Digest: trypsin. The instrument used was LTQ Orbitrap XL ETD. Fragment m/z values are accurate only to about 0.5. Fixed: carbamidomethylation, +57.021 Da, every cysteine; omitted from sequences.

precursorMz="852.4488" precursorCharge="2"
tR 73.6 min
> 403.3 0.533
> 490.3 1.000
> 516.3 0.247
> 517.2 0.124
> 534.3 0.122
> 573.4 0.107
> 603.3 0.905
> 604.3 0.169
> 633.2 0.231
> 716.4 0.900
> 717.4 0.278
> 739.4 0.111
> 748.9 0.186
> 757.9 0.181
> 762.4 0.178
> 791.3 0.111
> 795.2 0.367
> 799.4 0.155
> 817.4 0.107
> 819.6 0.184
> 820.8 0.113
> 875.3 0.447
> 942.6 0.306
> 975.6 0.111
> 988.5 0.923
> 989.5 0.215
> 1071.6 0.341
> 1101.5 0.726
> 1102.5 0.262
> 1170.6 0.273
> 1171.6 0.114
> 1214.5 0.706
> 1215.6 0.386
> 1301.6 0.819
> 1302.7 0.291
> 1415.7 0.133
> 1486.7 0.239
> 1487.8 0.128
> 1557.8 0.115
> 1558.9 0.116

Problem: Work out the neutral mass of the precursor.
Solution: 1702.883 Da, which is the difference m/z − 1.00728 multiplied by 2.

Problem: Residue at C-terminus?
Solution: Lysine, i.e. K.

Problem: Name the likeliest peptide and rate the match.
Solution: [Acetyl]-M[Oxidation]QSEVELLLLSGGAAK (secure, 99%)

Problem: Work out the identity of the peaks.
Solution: y5 403.3, y6 +S 490.3, y7 +L 603.3, y8 +L 716.4, y10 +LL 942.6, y11 +E 1071.6, y12 +V 1170.6, y15 2+ +QSE 757.9, b4 534.3, b5 +V 633.2, b6 +E 762.4, b7 +L 875.3, b8 +L 988.5, b9 +L 1101.5, b10 +L 1214.5, b11 +S 1301.6, b13 +GG 1415.7, b14 +A 1486.7, b15 +A 1557.8, y15-H2O 2+ 748.9, b4-H2O 516.3, y7 M+1 604.3, y8 M+1 717.4, b8 M+1 989.5, b9 M+1 1102.5, y12 M+1 1171.6, b10 M+1 1215.6, b11 M+1 1302.7, b14 M+1 1487.8, b15 M+1 1558.9

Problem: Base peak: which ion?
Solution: Ion y6 is the peak at m/z 490.3: the last 6 residues (SGGAAK), charge 1+.